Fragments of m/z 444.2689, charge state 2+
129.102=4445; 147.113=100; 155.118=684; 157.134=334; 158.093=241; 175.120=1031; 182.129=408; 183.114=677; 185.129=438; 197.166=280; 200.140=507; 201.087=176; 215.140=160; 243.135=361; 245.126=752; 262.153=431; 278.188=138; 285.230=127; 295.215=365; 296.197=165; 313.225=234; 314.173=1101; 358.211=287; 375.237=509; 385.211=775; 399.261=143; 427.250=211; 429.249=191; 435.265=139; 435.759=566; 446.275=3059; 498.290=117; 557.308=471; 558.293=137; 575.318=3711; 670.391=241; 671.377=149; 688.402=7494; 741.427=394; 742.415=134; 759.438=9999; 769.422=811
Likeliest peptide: KALEAISR
P(correct): 0.99
Modifications: none | Formula: C38H70N12O12 | Cleavages seen: 7 of 7 | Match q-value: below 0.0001 | Taxon: Mus musculus | Measured neutral mass: 886.523 Da
Peak identities:
y7	759.438
y6	688.402
y5	575.318
y4	446.275
int(ALE)	314.173
y1	175.120
int(ALEA)	385.211
y2-NH3	245.126
b2-NH3	183.114
prec-NH3(2+)	435.759
y3	375.237
b2	200.140
y5-H2O	557.308
int(AL)	185.129
y2	262.153
b2-H2O	182.129
y7-H2O	741.427
b3-H2O	295.215
int(LE)	243.135
int(AL-CO)	157.134
y3-NH3	358.211
y6-H2O	670.391
y1-NH3	158.093
b3	313.225
y4-NH3	429.249
int(EA)	201.087
b3-NH3	296.197
int(LE-CO)	215.140
y6-NH3	671.377
prec-H2O(2+)	435.265
y5-NH3	558.293
y7-NH3	742.415
a3	285.230

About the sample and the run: Organism of origin: Mus musculus. The sample: material: liver; extract: carbamyl-lysine peptide immunoenrichment. The proteins underwent trypsin digestion. Note that the data were acquired on Orbitrap Fusion Lumos with HCD fragmentation.